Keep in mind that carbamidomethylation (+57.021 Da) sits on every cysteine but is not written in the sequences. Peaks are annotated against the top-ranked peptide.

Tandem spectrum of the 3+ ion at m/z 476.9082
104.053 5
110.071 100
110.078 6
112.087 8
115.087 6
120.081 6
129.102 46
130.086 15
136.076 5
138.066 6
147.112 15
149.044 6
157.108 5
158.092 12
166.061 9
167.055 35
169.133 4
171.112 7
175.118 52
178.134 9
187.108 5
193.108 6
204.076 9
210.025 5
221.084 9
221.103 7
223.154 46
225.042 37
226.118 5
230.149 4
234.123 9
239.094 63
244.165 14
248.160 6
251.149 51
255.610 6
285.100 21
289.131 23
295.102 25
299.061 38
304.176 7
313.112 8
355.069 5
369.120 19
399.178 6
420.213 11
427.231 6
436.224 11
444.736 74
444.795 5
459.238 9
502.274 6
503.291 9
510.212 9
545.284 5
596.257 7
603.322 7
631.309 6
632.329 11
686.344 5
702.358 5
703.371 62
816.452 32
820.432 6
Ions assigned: y1 +K (147.112), y2 +T (248.160), y7 (820.432), b2 +HM(ox) (285.100), b4 +PQ (510.212), b4^2 (255.610), y1-H2O (129.102), y1-NH3 (130.086), y2-H2O (230.149), y6-NH3 (702.358), b2-CH4SO (221.103), b5-CH4SO (545.284), imm M (104.053), imm H (110.071)
Shortlist: {"HM(ox)PQVTEKDVTK": 0.90}
PTMs: oxidation on M2
Error: -3.6 ppm
Explained intensity: 23%
Cleavages seen: 5 of 11
Protein match: Corrinoid adenosyltransferase (yvqK, A0A0K2GBC6)
Residues: 92-103
Neutral mass: 1427.703 Da
Residues the ladder does not order: H1-M2, P3-Q4, T6-V10

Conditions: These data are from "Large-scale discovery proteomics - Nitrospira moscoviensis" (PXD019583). Source species: Nitrospira moscoviensis. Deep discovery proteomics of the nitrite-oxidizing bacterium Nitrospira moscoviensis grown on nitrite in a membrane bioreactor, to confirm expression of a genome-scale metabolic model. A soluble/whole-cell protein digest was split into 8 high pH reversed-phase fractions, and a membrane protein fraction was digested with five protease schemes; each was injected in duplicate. Sample details: run type: fraction series; strain: M-1; genome: NZ_CP011801.1; material: cells; medium: NOB mineral salts medium with nitrite; setting: membrane bioreactor, steady state; extract: soluble protein fraction, high pH reversed-phase fractionated; fraction: high pH fraction 3. Enzyme used for proteolysis: trypsin. MS/MS acquired on Q Exactive.